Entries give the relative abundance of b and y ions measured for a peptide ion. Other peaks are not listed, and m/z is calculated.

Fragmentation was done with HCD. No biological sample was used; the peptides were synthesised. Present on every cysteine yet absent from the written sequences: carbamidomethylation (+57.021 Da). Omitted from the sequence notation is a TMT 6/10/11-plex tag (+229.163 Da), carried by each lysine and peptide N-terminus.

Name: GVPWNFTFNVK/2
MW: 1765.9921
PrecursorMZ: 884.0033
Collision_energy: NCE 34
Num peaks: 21
287.192 30 b1
376.276 31 y1
386.260 100 b2
475.344 12 y2
483.313 3 b3
589.387 16 y3
669.392 6 b4
691.377 9 y9²⁺
736.456 14 y4
740.911 1 y10²⁺
783.435 10 b5
837.503 16 y5
930.503 7 b6
984.572 11 y6
1031.551 5 b7
1098.615 12 y7
1178.620 2 b8
1284.694 3 y8
1292.662 5 b9
1381.747 32 y9
1391.731 3 b10

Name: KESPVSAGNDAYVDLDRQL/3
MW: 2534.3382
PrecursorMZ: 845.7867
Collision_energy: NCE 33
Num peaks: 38
132.102 1 y1
260.160 2 y2
294.218 4 b1²⁺
358.739 25 b2²⁺
402.255 33 b3²⁺
416.262 40 y3
450.781 6 b4²⁺
500.316 62 b5²⁺
531.289 11 y4
543.832 59 b6²⁺
579.350 32 b7²⁺
587.428 5 b1
607.861 25 b8²⁺
644.373 49 y5
664.882 23 b9²⁺
716.471 8 b2
722.396 100 b10²⁺
757.914 49 b11²⁺
759.400 38 y6
803.503 9 b3
839.446 24 b12²⁺
858.468 26 y7
866.929 1 y16²⁺
888.980 6 b13²⁺
946.494 16 b14²⁺
999.624 9 b5
1021.531 22 y8
1060.549 4 b16²⁺
1086.656 4 b6
1092.568 25 y9
1157.693 3 b7
1207.595 8 y10
1214.714 3 b8
1321.638 5 y11
1378.660 11 y12
1443.784 1 b10
1449.697 5 y13
1536.729 7 y14

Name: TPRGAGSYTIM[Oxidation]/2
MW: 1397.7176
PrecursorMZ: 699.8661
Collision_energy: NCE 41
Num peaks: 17
166.053 100 y1
279.137 20 y2
331.218 44 b1
356.719 3 b5²⁺
385.230 8 b6²⁺
428.746 27 b7²⁺
510.277 42 b8²⁺
560.801 75 b9²⁺
584.372 7 b3
617.343 12 b10²⁺
641.393 1 b4
712.430 1 b5
769.452 4 b6
856.484 14 b7
1019.547 17 b8
1068.514 1 y10
1120.595 20 b9

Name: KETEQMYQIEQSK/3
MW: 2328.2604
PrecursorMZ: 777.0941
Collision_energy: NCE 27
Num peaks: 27
296.187 2 y3²⁺
358.739 4 b2²⁺
376.276 12 y1
409.263 2 b3²⁺
463.308 24 y2
473.784 8 b4²⁺
481.279 3 y6²⁺
537.813 17 b5²⁺
562.811 3 y7²⁺
591.366 27 y3
603.334 32 b6²⁺
684.865 40 b7²⁺
720.409 48 y4
748.895 100 b8²⁺
805.437 49 b9²⁺
833.493 27 y5
869.958 33 b10²⁺
933.987 12 b11²⁺
946.561 2 b4
961.552 11 y6
977.503 5 b12²⁺
1074.620 2 b5
1124.615 4 y7
1205.660 3 b6
1255.655 1 y8
1368.723 2 b7
1496.782 1 b8

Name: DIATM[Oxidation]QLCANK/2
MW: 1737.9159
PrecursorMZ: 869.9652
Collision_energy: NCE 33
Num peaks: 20
345.197 100 b1
376.276 39 y1
458.281 62 b2
490.319 32 y2
529.318 61 b3
561.356 30 y3
630.366 38 b4
721.386 48 y4
777.401 7 b5
834.471 30 y5
905.460 9 b6
962.529 18 y6
1018.544 7 b7
1109.564 2 y7
1178.575 4 b8
1210.612 5 y8
1249.612 2 b9
1281.649 4 y9
1363.655 2 b10
1394.733 2 y10

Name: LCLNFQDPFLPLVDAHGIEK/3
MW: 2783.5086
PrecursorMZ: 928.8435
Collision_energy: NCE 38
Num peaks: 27
343.254 23 b1
376.276 47 y1
406.745 32 y5²⁺
442.264 5 y6²⁺
499.777 8 y7²⁺
503.285 32 b2
505.318 41 y2
549.311 9 y8²⁺
605.853 2 y9²⁺
616.369 28 b3
618.402 23 y3
654.380 29 y10²⁺
675.424 100 y4
710.922 3 y11²⁺
730.412 54 b4
812.483 38 y5
832.982 2 y13²⁺
877.480 26 b5
883.520 28 y6
998.547 24 y7
1005.539 23 b6
1097.615 8 y8
1120.566 83 b7
1210.699 3 y9
1307.752 27 y10
1364.687 10 b9
1477.771 5 b10